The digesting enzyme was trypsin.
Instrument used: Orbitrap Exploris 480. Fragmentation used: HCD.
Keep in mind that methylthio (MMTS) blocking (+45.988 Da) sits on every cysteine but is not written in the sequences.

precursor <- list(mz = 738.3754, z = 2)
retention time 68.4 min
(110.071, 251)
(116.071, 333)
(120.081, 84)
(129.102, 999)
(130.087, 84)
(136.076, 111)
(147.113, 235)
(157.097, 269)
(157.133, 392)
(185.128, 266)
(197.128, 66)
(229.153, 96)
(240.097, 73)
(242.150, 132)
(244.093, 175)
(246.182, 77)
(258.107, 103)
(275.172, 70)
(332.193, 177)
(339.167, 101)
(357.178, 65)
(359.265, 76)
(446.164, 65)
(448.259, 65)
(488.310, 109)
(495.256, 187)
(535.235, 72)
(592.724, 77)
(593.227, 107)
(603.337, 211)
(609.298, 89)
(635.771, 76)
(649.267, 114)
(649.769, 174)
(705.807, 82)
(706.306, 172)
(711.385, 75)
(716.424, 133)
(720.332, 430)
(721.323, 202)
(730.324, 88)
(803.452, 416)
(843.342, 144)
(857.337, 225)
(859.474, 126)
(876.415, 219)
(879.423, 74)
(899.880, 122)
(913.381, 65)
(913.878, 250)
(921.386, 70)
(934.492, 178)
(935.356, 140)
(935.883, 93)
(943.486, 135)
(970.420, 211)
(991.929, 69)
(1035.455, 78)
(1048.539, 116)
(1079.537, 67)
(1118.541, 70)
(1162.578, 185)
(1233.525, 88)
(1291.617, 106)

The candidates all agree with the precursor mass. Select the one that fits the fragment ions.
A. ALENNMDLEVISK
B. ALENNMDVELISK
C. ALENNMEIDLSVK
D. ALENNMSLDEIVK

D fits best.

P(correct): 99%
Peak annotations:
y1-H2O	129.102
y7	803.452
a2	157.133
b2	185.128
y1	147.113
b9-H2O	970.420
y5	603.337
y10	1162.578
y8	934.492
y6	716.424
y9	1048.539
y4	488.310
y11	1291.617
int(LEN-H2O)	339.167
y2-NH3	229.153
y1-NH3	130.087
y2	246.182
y3	359.265
int(LEN)	357.178